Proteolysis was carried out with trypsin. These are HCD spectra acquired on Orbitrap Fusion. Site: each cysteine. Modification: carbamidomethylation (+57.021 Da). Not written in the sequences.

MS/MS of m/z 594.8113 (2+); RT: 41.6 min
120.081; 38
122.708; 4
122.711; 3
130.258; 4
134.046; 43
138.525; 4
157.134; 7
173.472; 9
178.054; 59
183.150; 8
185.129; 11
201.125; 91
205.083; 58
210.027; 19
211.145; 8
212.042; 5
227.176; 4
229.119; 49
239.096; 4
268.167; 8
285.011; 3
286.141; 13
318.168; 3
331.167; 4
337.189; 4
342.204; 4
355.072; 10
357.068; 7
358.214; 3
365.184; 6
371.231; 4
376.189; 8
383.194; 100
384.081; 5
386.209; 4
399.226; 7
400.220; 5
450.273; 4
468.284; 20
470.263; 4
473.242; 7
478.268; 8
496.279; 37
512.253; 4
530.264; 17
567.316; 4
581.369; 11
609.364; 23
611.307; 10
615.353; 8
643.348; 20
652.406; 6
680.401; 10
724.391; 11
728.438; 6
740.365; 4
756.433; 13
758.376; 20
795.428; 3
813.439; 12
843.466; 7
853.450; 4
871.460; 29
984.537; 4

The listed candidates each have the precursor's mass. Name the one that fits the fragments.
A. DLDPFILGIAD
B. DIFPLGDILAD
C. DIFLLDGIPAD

DIFPLGDILAD, labeled B. The b and y ion matches total 6 for A, 11 for B and 6 for C.

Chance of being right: 0.95
Peak labels:
| m/z | ion |
|---|---|
| 120.081 | F immonium |
| 134.046 | y1 |
| 157.134 | internal LA-CO |
| 183.150 | internal PL-CO |
| 185.129 | internal LA |
| 201.125 | a2 |
| 205.083 | y2 |
| 211.145 | internal PL |
| 227.176 | internal IL |
| 229.119 | b2 |
| 268.167 | internal PLG |
| 286.141 | internal LGD |
| 318.168 | y3 |
| 342.204 | internal DIL |
| 358.214 | internal IFP |
| 376.189 | b3 |
| 383.194 | internal PLGD |
| 399.226 | internal LGDI |
| 473.242 | b4 |
| 496.279 | internal PLGDI |
| 609.364 | internal PLGDIL |
| 615.353 | a6 |
| 643.348 | b6 |
| 740.365 | b7-H2O |
| 758.376 | b7 |
| 795.428 | y8-H2O |
| 813.439 | y8 |
| 843.466 | a8 |
| 853.450 | b8-H2O |
| 871.460 | b8 |
| 984.537 | b9 |